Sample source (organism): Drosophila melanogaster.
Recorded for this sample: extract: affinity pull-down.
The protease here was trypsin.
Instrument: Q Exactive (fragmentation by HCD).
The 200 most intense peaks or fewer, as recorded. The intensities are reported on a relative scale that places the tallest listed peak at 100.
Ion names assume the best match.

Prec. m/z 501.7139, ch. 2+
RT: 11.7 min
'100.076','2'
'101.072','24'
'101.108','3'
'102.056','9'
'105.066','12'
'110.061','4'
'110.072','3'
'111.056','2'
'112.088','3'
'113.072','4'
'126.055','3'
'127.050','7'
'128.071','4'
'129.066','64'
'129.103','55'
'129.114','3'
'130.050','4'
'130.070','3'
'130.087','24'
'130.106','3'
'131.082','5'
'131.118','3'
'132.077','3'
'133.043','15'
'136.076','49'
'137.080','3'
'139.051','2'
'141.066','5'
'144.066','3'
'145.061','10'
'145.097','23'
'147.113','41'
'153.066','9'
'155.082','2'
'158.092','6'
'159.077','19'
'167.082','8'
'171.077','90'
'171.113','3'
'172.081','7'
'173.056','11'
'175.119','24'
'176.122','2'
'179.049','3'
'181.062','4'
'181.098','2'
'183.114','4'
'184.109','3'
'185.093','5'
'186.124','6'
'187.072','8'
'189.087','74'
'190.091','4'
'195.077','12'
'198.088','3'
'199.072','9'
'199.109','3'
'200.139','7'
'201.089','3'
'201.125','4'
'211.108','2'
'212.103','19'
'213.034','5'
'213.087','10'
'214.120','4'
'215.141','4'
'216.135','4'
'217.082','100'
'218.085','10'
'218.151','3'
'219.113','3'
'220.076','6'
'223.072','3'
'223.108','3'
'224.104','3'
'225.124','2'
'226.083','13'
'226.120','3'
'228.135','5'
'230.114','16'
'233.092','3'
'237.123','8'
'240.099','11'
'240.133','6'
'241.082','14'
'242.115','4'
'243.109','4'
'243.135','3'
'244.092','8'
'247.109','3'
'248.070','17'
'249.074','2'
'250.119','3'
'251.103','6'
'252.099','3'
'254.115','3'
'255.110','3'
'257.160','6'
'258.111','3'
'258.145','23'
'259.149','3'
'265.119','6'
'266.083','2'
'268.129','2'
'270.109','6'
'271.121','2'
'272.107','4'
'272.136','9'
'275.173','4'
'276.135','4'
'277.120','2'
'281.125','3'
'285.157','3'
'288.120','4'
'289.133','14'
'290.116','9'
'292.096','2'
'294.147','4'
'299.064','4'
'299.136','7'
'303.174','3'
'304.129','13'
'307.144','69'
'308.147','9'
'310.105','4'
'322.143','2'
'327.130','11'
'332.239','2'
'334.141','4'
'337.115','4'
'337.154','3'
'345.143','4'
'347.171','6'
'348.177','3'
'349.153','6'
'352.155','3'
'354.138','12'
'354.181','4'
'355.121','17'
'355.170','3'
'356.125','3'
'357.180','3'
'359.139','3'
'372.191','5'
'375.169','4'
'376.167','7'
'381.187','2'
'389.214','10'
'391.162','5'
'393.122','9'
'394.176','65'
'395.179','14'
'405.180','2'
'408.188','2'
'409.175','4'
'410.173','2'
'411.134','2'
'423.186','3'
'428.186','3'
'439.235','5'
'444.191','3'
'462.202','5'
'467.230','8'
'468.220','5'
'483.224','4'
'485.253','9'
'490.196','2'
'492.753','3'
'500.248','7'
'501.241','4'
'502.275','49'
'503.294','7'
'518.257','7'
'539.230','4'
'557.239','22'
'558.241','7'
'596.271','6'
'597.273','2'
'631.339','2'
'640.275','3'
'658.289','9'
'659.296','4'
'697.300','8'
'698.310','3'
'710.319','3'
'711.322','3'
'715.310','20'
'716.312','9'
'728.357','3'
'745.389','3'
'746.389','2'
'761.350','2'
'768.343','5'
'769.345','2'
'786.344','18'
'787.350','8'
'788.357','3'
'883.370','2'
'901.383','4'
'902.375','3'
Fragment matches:
147.113 → y1+ +K
307.144 → y2+ +C[Carbamidomethyl]
394.176 → y3+ +S
557.239 → y4+ +Y
658.289 → y5+ +T
715.310 → y6+ +G
786.344 → y7+ +A
217.082 → b2+ +TD
288.120 → b3+ +A
345.143 → b4+ +G
129.103 → y1-H2O+
130.087 → y1-NH3+
289.133 → y2-H2O+
290.116 → y2-NH3+
376.167 → y3-H2O+
539.230 → y4-H2O+
640.275 → y5-H2O+
697.300 → y6-H2O+
349.153 → y6-H2O++
768.343 → y7-H2O+
883.370 → y8-H2O+
199.072 → b2-H2O+
270.109 → b3-H2O+
327.130 → b4-H2O+
189.087 → a2+
101.072 → int(AG-CO)
129.066 → int(AG)
131.082 → int(GT-CO)
141.066 → int(GT-H2O)
159.077 → int(GT)
187.072 → int(DA)
212.103 → int(AGT-H2O)
220.076 → int(SC[Carbamidomethyl]-CO)
223.108 → int(YS-CO)
230.114 → int(AGT)
233.092 → int(YS-H2O)
237.123 → int(TY-CO)
244.092 → int(DAG)
247.109 → int(TY-H2O)
248.070 → int(SC[Carbamidomethyl])
251.103 → int(YS)
265.119 → int(TY)
304.129 → int(GTY-H2O)
322.143 → int(GTY)
393.122 → int(YSC[Carbamidomethyl]-H2O)
409.175 → int(GTYS)
411.134 → int(YSC[Carbamidomethyl])
101.108 → immonium K
133.043 → immonium C(cam)
136.076 → immonium Y
137.080 → immonium Y isotope
190.091 → a2+ isotope
218.085 → b2+ isotope
249.074 → int(SC[Carbamidomethyl]) isotope
308.147 → y2+ isotope
395.179 → y3+ isotope
558.241 → y4+ isotope
659.296 → y5+ isotope
716.312 → y6+ isotope
769.345 → y7-H2O+ isotope
787.350 → y7+ isotope
788.357 → y7+ 2nd isotope
First choice: TDAGTYSC[Carbamidomethyl]K
Confidence in the match: 0.99
Mods: carbamidomethylation on C8
Elemental formula: C40H63N11O17S
Monoisotopic mass: 1001.4124 Da
Explained intensity: 55%
Bonds covered: 7 of 8
From protein: Protein Obscurin (Obsc, A8DYP0)
Location: 1192-1200
Organism: Drosophila melanogaster
Precursor neutral mass: 1001.413 Da